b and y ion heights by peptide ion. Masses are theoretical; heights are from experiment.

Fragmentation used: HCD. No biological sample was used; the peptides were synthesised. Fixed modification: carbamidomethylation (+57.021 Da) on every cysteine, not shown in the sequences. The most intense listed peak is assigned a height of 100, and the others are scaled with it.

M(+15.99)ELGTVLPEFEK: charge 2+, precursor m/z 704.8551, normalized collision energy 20
147.113	8	y1
276.155	3	y2
277.085	64	b2
390.169	85	b3
423.224	4	y3
447.191	17	b4
548.238	16	b5
647.307	27	b6
649.319	92	y5
760.391	38	b7
762.403	62	y6
861.472	36	y7
962.519	25	y8
1019.541	100	y9
1132.625	50	y10
1262.597	5	b11

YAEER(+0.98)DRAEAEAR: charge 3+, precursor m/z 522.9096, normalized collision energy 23
235.108	28	b2
246.156	5	y2
364.150	4	b3
401.712	3	y7++
446.236	3	y4
459.225	7	y8++
493.193	2	b4
537.768	9	y9++
575.278	1	y5
602.289	22	y10++
646.315	2	y6
666.811	100	y11++
702.329	47	y12++

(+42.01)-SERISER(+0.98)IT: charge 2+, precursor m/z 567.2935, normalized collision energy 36
120.066	44	y1
130.050	7	b1
233.150	17	y2
415.194	16	b3
528.278	18	b4
615.310	23	b5
744.352	100	b6
901.437	51	b7
1014.521	2	b8